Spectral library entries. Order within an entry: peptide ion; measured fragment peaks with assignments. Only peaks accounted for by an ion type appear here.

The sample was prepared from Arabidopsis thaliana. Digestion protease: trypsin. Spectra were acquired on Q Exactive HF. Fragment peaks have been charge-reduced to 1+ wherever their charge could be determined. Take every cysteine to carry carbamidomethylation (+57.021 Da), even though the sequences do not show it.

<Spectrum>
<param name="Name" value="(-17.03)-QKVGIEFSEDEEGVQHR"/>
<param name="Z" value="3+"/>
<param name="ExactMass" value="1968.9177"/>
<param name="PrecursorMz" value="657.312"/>
<mz>1730.7997 1631.7253 1613.7159 1574.7030 1461.6234 1443.6091 1332.5780 1245.5635 1185.5074 1116.5201 1098.4838 1080.4666 1001.4841 969.4375 854.4115 836.4003 785.4205 725.3693 707.3560 638.3528 596.3265 549.7451 539.3052 509.3078 481.3131 440.2361 396.2239 363.1865 339.2019 332.1073 321.1915 312.1782 311.2069 300.1541 245.0770 243.1339 240.1340 222.1232 217.0805 175.1191 171.1128 143.1179</mz>
<relInt>0.237 0.569 0.075 0.121 0.485 0.268 0.468 0.084 0.236 0.221 0.184 0.058 0.059 0.371 0.358 0.199 0.112 0.407 0.155 0.172 1.000 0.056 0.126 0.229 0.212 0.499 0.113 0.082 0.400 0.062 0.172 0.288 0.069 0.089 0.102 0.041 0.554 0.116 0.077 0.201 0.086 0.085</relInt>
<assignment>"y15" "y14" "y14-H2O" "y13" "y12" "y12-H2O" "y11" "b11" "y10" "b10" "y9" "y9-H2O" "b9" "y8" "y7" "y7-H2O" "b7" "y6" "y6-H2O" "b6" "y5" "y9^2" "y4" "b5" "a5" "y3" "b4" "y6^2" "b3" "SED internal" "b3-H2O" "y2" "a3" "GIE internal" "ED internal" "IE internal" "b2" "b2-H2O" "SE internal" "y1" "GI internal" "GI-CO internal"</assignment>
</Spectrum>
Posterior probability: 99%

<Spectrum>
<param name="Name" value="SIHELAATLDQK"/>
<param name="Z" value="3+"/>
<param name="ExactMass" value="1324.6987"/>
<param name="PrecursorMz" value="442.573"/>
<mz>722.3788 675.3616 657.3556 651.3468 623.3515 604.3292 580.3079 554.2909 503.2812 467.2244 436.5679 390.1988 338.1823 275.1713 258.1441 257.1600 201.1227 173.1282 147.1127 130.0863 129.1023 110.0715 101.0713</mz>
<relInt>0.213 0.319 0.194 0.577 0.382 0.636 0.520 0.201 0.713 0.656 0.184 0.678 0.297 0.631 0.725 0.351 0.295 0.750 0.754 0.301 1.000 0.312 0.172</relInt>
<assignment>"b7" "y6" "y6-H2O" "b6" "a6" "y5" "b5" "y10-H2O^2" "y4" "b4" "prec-H2O^3" "y3" "b3" "y2" "y2-NH3" "y2-H2O" "b2" "a2" "y1" "y1-NH3" "y1-H2O" "imm(H)" "imm(Q)"</assignment>
</Spectrum>
Posterior probability: 99%

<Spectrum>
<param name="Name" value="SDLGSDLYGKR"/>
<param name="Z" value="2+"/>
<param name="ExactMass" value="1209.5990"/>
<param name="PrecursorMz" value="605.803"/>
<mz>1123.5739 1008.5466 990.5378 895.4636 878.4377 877.4540 838.4428 751.4100 636.3826 575.2279 523.2985 373.1711 360.2350 355.1602 316.1505 288.1549 260.0875 229.1183 203.0662 201.1230 175.1190 175.0712 171.1127 143.1178 136.0757 86.0970 84.0815</mz>
<relInt>0.126 0.783 0.076 1.000 0.020 0.038 0.307 0.151 0.165 0.028 0.156 0.090 0.125 0.031 0.093 0.024 0.026 0.021 0.241 0.044 0.137 0.096 0.038 0.025 0.057 0.443 0.042</relInt>
<assignment>"y10" "y9" "y9-H2O" "y8" "y8-NH3" "y8-H2O" "y7" "y6" "y5" "b6" "y4" "b4" "y3" "b4-H2O" "b3" "a3" "GSD internal" "DL internal" "b2" "DL-CO internal" "y1" "a2" "LG internal" "LG-CO internal" "imm(Y)" "imm(L/I)" "imm(K-NH3)"</assignment>
</Spectrum>
Posterior probability: 90%